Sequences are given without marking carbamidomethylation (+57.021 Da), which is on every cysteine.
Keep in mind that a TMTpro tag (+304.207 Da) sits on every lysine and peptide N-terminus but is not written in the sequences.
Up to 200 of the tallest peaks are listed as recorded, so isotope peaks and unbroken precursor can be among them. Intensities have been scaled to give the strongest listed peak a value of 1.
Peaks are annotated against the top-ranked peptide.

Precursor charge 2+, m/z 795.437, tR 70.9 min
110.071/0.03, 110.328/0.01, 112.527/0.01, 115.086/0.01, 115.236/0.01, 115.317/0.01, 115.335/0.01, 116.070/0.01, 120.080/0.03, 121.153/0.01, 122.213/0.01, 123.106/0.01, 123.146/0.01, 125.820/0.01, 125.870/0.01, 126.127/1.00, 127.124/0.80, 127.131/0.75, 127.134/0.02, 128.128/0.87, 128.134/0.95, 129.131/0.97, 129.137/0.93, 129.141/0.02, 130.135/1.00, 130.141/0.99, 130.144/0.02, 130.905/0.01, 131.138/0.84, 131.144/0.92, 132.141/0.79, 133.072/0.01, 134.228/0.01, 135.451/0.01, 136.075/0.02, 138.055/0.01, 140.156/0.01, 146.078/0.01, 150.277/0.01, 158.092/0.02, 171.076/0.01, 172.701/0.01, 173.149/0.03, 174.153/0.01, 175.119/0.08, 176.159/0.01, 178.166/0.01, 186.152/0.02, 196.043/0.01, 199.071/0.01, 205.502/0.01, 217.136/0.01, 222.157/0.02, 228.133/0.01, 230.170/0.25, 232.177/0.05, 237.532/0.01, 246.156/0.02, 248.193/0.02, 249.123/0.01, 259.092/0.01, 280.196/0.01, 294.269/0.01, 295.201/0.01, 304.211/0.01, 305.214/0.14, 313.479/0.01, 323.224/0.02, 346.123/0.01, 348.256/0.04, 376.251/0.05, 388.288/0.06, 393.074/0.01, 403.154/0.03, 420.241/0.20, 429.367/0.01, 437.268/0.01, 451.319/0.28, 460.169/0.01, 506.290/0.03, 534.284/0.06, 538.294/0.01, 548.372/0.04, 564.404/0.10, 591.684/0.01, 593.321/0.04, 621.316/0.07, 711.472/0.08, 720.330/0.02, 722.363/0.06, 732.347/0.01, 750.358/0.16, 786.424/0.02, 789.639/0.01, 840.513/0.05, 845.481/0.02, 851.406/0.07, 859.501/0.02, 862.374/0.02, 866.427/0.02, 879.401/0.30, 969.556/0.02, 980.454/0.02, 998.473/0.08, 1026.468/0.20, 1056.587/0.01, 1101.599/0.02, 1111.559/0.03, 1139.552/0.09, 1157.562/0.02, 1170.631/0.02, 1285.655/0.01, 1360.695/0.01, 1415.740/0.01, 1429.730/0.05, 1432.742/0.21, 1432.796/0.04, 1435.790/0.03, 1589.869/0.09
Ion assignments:
120.080	immonium F
126.127	reporter ion
127.124	reporter ion
127.131	reporter ion
127.134	reporter ion
128.128	reporter ion
128.134	reporter ion
129.131	reporter ion
129.137	reporter ion
129.141	reporter ion
130.135	reporter ion
130.141	reporter ion
130.144	reporter ion
131.138	reporter ion
131.144	reporter ion
132.141	reporter ion
259.092	int(EE)
305.214	tag ion
346.123	int(SEE)
420.241	b1
451.319	y1
460.169	int(NSEE)
506.290	a2
534.284	b2
564.404	y2
593.321	a3
621.316	b3
711.472	y3
722.363	a4
732.347	b4-H2O
750.358	b4
786.424	parent-H2O^2
840.513	y4
851.406	a5
862.374	b5-NH3
879.401	b5
969.556	y5
998.473	a6
1026.468	b6
1056.587	y6
1111.559	a7
1139.552	b7
1170.631	y7
1589.869	parent
Proposed peptide: DNSEEFLK
Assignment confidence: 99%
Monoisotopic mass: 1588.8594 Da
Explained intensity: 89%
Cleavages seen: 7 of 7
Protein: Ataxin-2 (Atxn2, O70305)
Species: Mus musculus
Order not fixed by the main ion series: none

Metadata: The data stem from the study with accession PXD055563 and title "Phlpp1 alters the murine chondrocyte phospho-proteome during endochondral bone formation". Derived from Mus musculus. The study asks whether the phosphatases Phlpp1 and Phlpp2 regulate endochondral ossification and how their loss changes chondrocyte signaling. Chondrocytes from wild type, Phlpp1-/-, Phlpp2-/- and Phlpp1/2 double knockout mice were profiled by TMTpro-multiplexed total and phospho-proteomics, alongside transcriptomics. Recorded for this sample: material: chondrocytes; extract: total protein (unenriched); fraction: 06. Cleavage enzyme: trypsin. Mass spectrometer used: Orbitrap Fusion Lumos.